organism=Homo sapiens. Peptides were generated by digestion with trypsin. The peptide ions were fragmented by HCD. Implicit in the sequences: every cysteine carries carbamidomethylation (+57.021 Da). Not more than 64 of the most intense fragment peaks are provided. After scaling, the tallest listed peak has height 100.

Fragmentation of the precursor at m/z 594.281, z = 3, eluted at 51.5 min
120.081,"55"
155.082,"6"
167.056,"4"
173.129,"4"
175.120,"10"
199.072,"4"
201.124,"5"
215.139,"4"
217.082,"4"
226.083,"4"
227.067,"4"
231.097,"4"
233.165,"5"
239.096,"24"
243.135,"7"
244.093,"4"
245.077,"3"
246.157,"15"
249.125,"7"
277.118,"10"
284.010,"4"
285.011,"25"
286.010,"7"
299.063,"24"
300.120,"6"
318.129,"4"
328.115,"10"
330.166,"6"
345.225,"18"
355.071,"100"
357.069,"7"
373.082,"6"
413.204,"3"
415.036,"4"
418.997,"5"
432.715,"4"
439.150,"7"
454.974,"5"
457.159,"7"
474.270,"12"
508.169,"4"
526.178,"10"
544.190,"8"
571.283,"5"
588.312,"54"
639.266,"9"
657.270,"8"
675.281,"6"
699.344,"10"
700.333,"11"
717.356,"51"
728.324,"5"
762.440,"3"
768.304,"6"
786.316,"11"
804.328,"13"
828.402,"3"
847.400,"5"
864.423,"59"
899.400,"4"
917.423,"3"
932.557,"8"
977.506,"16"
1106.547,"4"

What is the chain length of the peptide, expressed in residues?
It contains 15 residues.

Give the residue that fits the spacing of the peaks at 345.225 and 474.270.
The match is glutamate (E): gap 129.045, residue mass 129.043.

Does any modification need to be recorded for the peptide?
Yes, it bears deamidation on Q10.

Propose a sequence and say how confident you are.
EDTESLEIFQ[Deamidated]NEVAR
Assignment confidence: 99%

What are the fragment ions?
120.08 immonium F | 173.13 SL-CO internal | 175.12 y1 | 201.12 SL internal | 215.14 LE-CO internal | 217.08 a2 | 227.07 b2-H2O | 231.10 TE internal | 243.14 LE internal | 244.09 Q[Deamidated]N internal | 245.08 b2 | 246.16 y2 | 249.13 FQ[Deamidated]-CO internal | 277.12 FQ[Deamidated] internal | 318.13 a3 | 328.12 b3-H2O | 330.17 ESL internal | 345.23 y3 | 432.72 y7++ | 457.16 b4-H2O | 474.27 y4 | 544.19 b5-H2O | 571.28 y5-NH3 | 588.31 y5 | 657.27 b6-H2O | 675.28 b6 | 699.34 y6-H2O | 700.33 y6-NH3 | 717.36 y6 | 786.32 b7-H2O | 804.33 b7 | 847.40 y7-NH3 | 864.42 y7 | 899.40 b8-H2O | 977.51 y8 | 1106.55 y9

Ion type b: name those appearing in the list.
b2, b6 and b7.

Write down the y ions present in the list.
y1, y2, y3, y4, y5, y6, y7, y8 and y9.